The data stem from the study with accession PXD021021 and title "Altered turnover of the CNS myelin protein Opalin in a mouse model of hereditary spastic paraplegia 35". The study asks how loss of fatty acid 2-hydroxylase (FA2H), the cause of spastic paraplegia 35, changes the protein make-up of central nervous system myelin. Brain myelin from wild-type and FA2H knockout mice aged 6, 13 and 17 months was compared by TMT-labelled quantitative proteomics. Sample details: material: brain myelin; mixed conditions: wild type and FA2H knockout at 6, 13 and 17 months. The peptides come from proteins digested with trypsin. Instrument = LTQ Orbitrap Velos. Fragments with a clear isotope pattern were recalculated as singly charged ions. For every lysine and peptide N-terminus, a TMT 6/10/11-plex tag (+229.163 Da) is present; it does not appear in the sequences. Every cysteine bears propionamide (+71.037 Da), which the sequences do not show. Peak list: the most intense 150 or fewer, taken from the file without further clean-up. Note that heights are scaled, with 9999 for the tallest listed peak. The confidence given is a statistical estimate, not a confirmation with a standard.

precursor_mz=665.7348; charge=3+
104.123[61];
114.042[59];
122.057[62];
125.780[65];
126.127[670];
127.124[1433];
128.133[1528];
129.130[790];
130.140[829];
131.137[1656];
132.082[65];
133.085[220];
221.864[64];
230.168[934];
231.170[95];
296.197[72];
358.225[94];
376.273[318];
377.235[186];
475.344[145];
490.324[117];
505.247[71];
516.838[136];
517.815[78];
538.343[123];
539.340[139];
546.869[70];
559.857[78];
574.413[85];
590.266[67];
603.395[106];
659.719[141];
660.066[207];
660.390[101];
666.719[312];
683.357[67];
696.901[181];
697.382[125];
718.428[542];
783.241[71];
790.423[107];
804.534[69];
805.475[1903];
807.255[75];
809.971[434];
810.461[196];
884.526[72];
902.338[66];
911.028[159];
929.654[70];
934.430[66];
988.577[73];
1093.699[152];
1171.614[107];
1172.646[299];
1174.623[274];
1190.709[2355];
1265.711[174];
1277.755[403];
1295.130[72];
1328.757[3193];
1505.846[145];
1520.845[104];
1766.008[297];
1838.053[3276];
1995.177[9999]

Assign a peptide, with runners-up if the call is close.
FLIDKN[Deamidated]GCVVK
Chance of being right: 0.99

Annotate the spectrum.
376.273 y1
475.344 y2
574.413 y3
805.475 y5
1277.755 y7
696.901 y8++
1505.846 y9
809.971 y10++
377.235 b1
490.324 b2
603.395 b3
718.428 b4
538.343 b5++
1190.709 b6
1520.845 b9
810.461 b10++
659.719 precursor-H2O+++
1995.177 precursor
230.168 intact tag
126.127 reporter ion
127.124 reporter ion
128.133 reporter ion
129.130 reporter ion
130.140 reporter ion
131.137 reporter ion
231.170 intact tag isotope

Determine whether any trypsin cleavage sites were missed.
1 left uncut: after K5.

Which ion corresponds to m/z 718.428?
m/z 718.428: b4, the first 4 residues (FLID), charge 1+.